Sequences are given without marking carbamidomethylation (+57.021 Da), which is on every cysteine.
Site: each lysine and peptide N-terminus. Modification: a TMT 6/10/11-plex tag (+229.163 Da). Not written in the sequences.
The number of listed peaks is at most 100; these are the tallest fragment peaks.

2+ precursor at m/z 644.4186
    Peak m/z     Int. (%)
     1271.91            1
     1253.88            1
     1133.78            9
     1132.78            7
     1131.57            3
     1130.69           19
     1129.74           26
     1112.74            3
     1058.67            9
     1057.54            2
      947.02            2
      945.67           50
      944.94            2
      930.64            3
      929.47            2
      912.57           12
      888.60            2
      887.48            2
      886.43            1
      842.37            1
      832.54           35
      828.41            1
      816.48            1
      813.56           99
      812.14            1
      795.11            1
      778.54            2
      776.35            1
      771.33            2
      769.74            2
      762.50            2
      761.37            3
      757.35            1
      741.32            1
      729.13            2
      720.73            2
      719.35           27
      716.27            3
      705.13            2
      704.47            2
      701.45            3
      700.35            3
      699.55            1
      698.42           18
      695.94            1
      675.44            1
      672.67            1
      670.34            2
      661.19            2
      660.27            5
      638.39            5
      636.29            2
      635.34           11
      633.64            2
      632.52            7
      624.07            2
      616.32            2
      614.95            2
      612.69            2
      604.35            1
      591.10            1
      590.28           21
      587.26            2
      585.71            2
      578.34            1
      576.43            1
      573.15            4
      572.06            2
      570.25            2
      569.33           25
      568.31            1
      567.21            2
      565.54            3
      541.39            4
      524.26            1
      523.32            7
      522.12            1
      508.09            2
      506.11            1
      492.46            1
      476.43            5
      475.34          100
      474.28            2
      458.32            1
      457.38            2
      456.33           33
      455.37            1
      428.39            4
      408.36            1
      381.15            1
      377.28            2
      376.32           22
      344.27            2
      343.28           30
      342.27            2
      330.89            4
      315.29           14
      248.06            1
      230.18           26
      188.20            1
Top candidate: ILLEDVK
Assignment confidence: 99%
Alternative assignments: none
PTMs: only the fixed ones
Monoisotopic mass: 1286.8215 Da
Precursor error: +0.9 ppm
Bond coverage: 6 of 6
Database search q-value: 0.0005
Protein: Store-operated calcium entry-associated regulatory factor (PAPYR_746, A0ABQ8UUC9)
Organism: Paratrimastix pyriformis
Neutral mass: 1286.823 Da
Fragment assignments:
* 475.34 = y2
* 813.56 = b5
* 945.67 = y6
* 832.54 = y5
* 456.33 = b2
* 343.28 = b1
* 719.35 = y4
* 569.33 = b3
* 376.32 = y1
* 590.28 = y3
* 698.42 = b4
* 315.29 = a1
* 912.57 = b6
* 635.34 = parent-18^2
* 476.43 = y2 iso1
* 428.39 = a2
* 541.39 = a3
* 570.25 = b3 iso1
* 377.28 = y1 iso1
* 591.10 = y3 iso1
* 699.55 = b4 iso1

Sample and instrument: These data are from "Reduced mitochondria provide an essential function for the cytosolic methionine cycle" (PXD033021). The biological material was derived from Paratrimastix pyriformis. Sample conditions: material: cells; tmt channels: differential centrifugation subcellular fractions (LOPIT). The digesting enzyme was trypsin. Acquired on Orbitrap Fusion with CID. MS2 resolution: low (0.5 m/z tolerance).